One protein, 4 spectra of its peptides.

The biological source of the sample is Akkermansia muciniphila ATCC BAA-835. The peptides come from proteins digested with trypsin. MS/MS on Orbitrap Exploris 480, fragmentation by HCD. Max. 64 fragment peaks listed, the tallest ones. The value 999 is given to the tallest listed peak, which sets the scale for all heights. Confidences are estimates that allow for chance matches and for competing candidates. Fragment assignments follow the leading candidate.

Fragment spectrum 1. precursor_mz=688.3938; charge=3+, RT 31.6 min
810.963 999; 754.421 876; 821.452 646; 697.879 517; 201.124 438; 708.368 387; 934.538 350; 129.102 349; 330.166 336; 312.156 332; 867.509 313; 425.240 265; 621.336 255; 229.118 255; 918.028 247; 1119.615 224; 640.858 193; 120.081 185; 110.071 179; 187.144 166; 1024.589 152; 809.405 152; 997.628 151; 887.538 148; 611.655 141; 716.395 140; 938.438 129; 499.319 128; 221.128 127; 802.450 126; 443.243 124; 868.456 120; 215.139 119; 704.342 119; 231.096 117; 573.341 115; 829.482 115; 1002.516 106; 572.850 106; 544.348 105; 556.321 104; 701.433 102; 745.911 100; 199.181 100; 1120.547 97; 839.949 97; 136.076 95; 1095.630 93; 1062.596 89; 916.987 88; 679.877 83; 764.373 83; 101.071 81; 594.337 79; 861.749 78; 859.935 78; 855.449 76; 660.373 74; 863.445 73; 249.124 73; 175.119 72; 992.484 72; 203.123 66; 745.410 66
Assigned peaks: Imm-Q (101.07), Imm-H (110.07), internal LT-CO (187.14), a2 (201.12), internal LT (215.14), b2 (229.12), b3-H2O (312.16), b3 (330.17), b4-H2O (425.24), y5 (573.34), y12 2+ (640.86), y13 2+ (697.88), y6 (701.43), y14-H2O 2+ (745.41), b14 2+ (745.91), y14 2+ (754.42), y15-NH3 2+ (802.45), y15 2+ (810.96), y16 2+ (867.51), y8 (887.54), y17 2+ (918.03), y9 (1024.59), y10 (1095.63)
Sequences that fit:
1. DLTIIINGQAHSVKVERIG	very strong, 99%
Probable co-eluting peptide: YFRPAEVEQLLGDPTKAK/3 at m/z 688.04, with y5 (544.35), y7 (716.40), b6 (764.37), y8 (829.48), b7 (863.45), b8 (992.48), b9 (1120.55)

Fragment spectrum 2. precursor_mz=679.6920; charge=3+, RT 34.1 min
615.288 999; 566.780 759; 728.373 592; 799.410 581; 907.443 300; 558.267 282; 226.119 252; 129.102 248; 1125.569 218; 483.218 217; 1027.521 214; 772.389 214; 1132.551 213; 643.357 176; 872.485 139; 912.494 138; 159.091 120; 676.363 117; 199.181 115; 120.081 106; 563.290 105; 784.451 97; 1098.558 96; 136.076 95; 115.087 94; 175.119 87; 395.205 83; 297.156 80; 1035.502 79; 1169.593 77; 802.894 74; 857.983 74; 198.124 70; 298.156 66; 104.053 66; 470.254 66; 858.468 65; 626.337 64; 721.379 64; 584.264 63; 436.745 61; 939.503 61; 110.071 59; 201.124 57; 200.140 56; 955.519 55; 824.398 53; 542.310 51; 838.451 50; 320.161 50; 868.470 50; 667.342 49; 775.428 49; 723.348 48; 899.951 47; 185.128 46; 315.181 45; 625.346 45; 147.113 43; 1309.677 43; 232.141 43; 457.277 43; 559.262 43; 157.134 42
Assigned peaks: Imm-Y (136.08), internal IA-CO (157.13), Imm-W (159.09), y1 (175.12), internal IA (185.13), internal PQ-CO (198.12), internal PQ (226.12), y2 (232.14), internal PQA (297.16), b2-NH3 (298.16), b2 (315.18), y3 (395.21), internal KNIT (457.28), b8 2+ (470.25), internal PQAAD (483.22), b4 (542.31), y4 (558.27), b10 2+ (563.29), y5 (615.29), b5-H2O (625.35), b5-NH3 (626.34), b5 (643.36), y6 (728.37), y7 (799.41), b7 (868.47), y8 (912.49), b8 (939.50), y9 (1027.52), y10 (1098.56), b10 (1125.57), y11 (1169.59), b12 (1309.68)
Sequences that fit:
1. WKNITPQAADIALGYYGR	very strong, 99%

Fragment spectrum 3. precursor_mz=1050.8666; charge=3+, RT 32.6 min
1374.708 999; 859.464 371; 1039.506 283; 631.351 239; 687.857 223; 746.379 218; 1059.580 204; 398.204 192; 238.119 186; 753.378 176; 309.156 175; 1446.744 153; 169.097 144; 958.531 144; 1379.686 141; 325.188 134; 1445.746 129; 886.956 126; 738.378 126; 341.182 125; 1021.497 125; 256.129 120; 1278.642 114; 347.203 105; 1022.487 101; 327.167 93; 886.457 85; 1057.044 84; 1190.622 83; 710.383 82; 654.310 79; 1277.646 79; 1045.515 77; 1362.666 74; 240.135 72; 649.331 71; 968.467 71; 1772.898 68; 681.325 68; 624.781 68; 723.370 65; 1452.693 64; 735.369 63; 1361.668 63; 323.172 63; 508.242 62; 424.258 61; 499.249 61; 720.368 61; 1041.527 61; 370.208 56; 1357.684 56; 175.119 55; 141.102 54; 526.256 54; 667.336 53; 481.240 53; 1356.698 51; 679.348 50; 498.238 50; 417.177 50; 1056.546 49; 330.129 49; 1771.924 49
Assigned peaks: internal AP-CO (141.10), internal AP (169.10), y1 (175.12), internal PAS-H2O (238.12), internal APA (240.14), internal PAS (256.13), internal PVQ (325.19), internal PASA (327.17), b3 (330.13), internal TAPA (341.18), y3 (347.20), internal PASAA (398.20), internal PSMT (417.18), internal PVQV (424.26), b5-H2O (508.24), b5 (526.26), y6 (631.35), b6 (654.31), y13-NH3 2+ (679.35), y13 2+ (687.86), y14 2+ (723.37), b7-H2O (735.37), y7 (746.38), b7 (753.38), y8 (859.46), y18 2+ (886.46), y18 2+ isotope (886.96), y9 (958.53), b9 (968.47), b10-H2O (1021.50), b10-NH3 (1022.49), b10 (1039.51), y22 2+ (1056.55), y22 2+ isotope (1057.04), y10 (1059.58), y11 (1190.62), y12 (1277.65), b13 (1278.64), y13-H2O (1356.70), y13-NH3 (1357.68), b14-H2O (1361.67), b14-NH3 (1362.67), y13 (1374.71), b14 (1379.69), y14 (1445.75), y30 2+ (1446.74), y18 (1771.92)
Sequences that fit:
1. EEAPVQVNTAPAATPASAAPSMTVIDNGITAR	very strong, 99%

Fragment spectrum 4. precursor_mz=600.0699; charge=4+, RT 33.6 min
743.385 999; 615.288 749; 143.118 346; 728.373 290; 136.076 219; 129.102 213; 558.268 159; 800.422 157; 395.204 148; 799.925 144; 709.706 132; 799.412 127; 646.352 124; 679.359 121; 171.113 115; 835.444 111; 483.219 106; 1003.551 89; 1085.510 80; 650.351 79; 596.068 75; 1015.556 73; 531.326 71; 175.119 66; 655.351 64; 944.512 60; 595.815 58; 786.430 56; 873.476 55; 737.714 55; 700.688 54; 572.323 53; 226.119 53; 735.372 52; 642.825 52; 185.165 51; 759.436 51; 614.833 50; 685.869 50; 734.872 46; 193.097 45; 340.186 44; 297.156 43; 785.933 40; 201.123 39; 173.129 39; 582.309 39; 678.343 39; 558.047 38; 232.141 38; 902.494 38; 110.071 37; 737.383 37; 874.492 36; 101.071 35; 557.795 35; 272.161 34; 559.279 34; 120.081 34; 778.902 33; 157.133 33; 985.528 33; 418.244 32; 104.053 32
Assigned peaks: Imm-Q (101.07), Imm-F (120.08), Imm-Y (136.08), internal LG-CO (143.12), internal LG (171.11), y1 (175.12), internal PQ (226.12), y2 (232.14), internal PQA (297.16), y3 (395.20), internal PQAAD (483.22), y4 (558.27), prec-NH3 4+ (595.82), prec-NH3 4+ isotope (596.07), b10 2+ (614.83), y5 (615.29), b11 2+ (650.35), b12 2+ (685.87), y6 (728.37), b13-NH3 2+ (734.87), b13-NH3 2+ isotope (735.37), b13 2+ (743.39), y7 (799.41), b14 2+ (799.93), b14 2+ isotope (800.42), b15 2+ (835.44), b7 (902.49), b8-H2O (985.53), b8 (1003.55)
Sequences that fit:
1. FGRWKNITPQAADIALGYYGR	very strong, 99%

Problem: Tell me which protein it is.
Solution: Methylmalonyl-CoA carboxytransferase (Amuc_2034, B2UP73).

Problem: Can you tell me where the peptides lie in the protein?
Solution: FGRWKNITPQAADIALGYYGR (355-375), WKNITPQAADIALGYYGR (358-375), EEAPVQVNTAPAATPASAAPSMTVIDNGITAR (449-480), DLTIIINGQAHSVKVERIG (489-507).

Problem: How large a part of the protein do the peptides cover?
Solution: 72 of 507 residues covered (14%).